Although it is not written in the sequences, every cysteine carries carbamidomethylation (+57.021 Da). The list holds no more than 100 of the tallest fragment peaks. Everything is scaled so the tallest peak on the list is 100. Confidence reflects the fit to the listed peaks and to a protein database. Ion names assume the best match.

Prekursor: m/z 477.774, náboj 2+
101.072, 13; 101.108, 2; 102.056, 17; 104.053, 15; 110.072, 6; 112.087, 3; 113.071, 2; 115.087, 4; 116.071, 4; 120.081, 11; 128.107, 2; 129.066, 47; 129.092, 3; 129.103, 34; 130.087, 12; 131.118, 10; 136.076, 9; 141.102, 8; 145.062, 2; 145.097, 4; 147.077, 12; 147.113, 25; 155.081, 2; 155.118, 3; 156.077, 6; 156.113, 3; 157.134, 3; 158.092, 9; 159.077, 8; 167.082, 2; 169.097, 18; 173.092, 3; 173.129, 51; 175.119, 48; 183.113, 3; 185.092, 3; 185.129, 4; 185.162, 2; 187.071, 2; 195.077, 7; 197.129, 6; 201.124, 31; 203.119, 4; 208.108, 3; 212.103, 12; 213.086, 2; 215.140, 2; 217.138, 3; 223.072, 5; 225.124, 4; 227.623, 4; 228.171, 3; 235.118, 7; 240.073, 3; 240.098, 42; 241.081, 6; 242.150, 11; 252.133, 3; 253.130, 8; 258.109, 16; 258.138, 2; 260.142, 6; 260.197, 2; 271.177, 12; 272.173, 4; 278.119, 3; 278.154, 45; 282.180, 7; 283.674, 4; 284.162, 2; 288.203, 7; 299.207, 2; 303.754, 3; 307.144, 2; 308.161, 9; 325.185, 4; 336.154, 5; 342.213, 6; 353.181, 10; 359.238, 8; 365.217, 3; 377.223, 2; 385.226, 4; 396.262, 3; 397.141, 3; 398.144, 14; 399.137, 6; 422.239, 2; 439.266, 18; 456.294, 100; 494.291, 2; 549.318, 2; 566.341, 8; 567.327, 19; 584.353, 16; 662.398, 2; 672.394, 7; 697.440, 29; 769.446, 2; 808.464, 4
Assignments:
m/z 175.119: y1
m/z 288.203: y2
m/z 359.238: y3
m/z 456.294: y4
m/z 584.353: y5
m/z 697.440: y6
m/z 258.109: b2
m/z 158.092: y1-NH3
m/z 271.177: y2-NH3
m/z 342.213: y3-NH3
m/z 439.266: y4-NH3
m/z 567.327: y5-NH3
m/z 808.464: y7-NH3
m/z 240.098: b2-H2O
m/z 241.081: b2-NH3
m/z 353.181: b3-H2O
m/z 102.056: a1
m/z 282.180: PAL internal
m/z 101.072: Imm-Q
m/z 112.087: Imm-R-NH3
Putative peptide: EQLQPALR [strong, 90%]
Mods: none
Molecular formula: C41H71N13O13
Monoisotopic mass: 953.5294 Da
Neutral mass: 953.533 Da
Residues the ladder does not order: E1-Q2

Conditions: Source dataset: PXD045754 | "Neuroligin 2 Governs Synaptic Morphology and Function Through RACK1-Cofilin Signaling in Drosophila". The specimen is from Drosophila melanogaster. Experimental condition: extract: affinity pull-down. The protease here was trypsin. Acquisition: HCD on Q Exactive.